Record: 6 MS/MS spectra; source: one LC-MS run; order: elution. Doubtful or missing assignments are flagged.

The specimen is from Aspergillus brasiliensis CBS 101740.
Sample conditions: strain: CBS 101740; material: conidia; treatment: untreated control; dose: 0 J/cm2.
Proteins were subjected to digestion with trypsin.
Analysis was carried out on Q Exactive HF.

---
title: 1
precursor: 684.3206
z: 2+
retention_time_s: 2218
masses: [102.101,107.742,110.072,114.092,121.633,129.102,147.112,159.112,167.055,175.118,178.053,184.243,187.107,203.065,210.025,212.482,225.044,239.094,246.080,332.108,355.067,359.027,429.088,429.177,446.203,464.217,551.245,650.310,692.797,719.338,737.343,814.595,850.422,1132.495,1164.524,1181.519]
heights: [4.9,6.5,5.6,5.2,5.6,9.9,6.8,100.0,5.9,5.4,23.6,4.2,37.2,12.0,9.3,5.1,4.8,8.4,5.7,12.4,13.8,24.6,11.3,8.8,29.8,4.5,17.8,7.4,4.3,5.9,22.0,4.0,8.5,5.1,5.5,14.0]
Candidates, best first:
- SVSDEISVSW(ox)DK: 0.75
Ions assigned:
ion	m/z
y1	147.112
y3	464.217
y4	551.245
y5	650.310
y6	737.343
y7	850.422
y10	1181.519
b2	187.107
y1-18	129.102
y3-18	446.203
y6-18	719.338
a2	159.112
int. SD	203.065
int. SDE	332.108

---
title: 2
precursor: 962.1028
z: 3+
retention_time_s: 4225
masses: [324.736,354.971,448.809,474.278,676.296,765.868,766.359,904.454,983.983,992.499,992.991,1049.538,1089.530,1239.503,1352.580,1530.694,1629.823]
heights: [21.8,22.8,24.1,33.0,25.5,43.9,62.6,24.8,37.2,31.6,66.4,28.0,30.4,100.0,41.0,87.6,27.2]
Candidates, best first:
- TAVEEGHAEEEGIPTNEDELEEWIR as its M+2 isotope: 0.60
Ions assigned:
ion	m/z
y3	474.278
y8	1089.530
y12	1530.694
b12	1239.503
b13	1352.580

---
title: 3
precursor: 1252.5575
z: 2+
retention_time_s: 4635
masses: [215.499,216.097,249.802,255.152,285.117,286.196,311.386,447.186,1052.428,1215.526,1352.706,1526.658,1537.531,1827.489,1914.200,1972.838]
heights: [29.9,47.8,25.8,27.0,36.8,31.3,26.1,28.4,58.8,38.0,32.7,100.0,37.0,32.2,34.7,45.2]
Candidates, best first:
- NTSLDPFSDPDVYYGDEDNIAR as its M+1 isotope: 0.60
Ions assigned:
ion	m/z
y10	1215.526
y13	1526.658
y17	1972.838
b2	216.097
b3-18	285.117
int. DPFS	447.186

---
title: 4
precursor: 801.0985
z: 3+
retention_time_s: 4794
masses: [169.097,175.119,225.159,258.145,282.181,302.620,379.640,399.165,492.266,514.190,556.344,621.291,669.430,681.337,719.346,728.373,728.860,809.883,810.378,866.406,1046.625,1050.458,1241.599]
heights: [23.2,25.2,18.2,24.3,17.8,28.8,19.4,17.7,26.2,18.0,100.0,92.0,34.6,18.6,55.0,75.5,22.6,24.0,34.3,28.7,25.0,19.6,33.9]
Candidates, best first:
- TGLYRHPWDDITYLLPALQK as its M+1 isotope: 0.90
Ions assigned:
ion	m/z
y5	556.344
y6	669.430
y9	1046.625
b6	728.373
b10^2	621.291
b13^2	809.883
y2-17	258.145
b12-18^2	719.346
int. PA	169.097
int. LPA	282.181
int. PWD	399.165
int. PWDD	514.190
b13^2 iso1	810.378

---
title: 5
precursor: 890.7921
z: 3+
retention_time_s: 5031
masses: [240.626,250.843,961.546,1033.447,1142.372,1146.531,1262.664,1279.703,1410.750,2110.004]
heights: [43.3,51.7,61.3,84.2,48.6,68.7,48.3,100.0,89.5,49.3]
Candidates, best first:
- IFDKDANDNLLMGFNASLEVLTTK as its M+1 isotope: 0.60
Ions assigned:
ion	m/z
y9	961.546
b9	1033.447
b10	1146.531

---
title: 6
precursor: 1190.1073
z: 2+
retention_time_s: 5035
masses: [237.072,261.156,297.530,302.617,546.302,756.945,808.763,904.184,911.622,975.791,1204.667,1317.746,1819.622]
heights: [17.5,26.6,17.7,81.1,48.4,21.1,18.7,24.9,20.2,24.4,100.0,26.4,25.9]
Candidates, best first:
- VASSGSDN(deam)TEILPITFTVWVNK: 0.55
Ions assigned:
ion	m/z
y2	261.156
y4	546.302
y10	1204.667
y11	1317.746